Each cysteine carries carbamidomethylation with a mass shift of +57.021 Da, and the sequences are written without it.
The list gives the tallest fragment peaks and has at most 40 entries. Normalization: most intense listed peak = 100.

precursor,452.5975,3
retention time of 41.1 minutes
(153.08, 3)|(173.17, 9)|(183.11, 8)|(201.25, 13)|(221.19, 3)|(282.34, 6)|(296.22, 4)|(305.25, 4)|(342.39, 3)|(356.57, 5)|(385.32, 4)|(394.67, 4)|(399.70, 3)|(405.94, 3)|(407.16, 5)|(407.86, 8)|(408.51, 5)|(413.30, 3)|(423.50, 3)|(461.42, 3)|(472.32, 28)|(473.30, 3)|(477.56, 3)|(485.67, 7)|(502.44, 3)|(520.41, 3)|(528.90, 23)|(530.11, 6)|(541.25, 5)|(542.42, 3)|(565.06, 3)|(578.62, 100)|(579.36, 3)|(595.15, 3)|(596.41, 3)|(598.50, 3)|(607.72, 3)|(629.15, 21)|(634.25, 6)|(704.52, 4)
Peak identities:
407.86 y8++
472.32 y9++
528.90 y10++
578.62 y11++
629.15 y12++
201.25 b2
413.30 b4
183.11 b2-H2O
173.17 a2
Best candidate: VTVLEAANRIGGR 0.99
Molecular formula: C57H102N20O18
Precursor error: +1.9 ppm
Bond coverage: 5 of 12
Protein match: Amine oxidase (IL4I1, A0A8D0TQD1)
Organism: Sus scrofa
Neutral mass: 1354.771 Da

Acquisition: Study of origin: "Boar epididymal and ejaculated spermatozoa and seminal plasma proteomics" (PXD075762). This sample is of Sus scrofa domesticus origin. Conditions of this sample: strain: Pietrain; material: epididymal spermatozoa; health: mature fertile; fraction: gel band 18; extract: SDS extraction, SDS-PAGE in-gel tryptic digest. The peptides result from digestion with trypsin. Acquisition: CID on LTQ Orbitrap Velos. The fragment scans are low resolution (about ±0.5 m/z).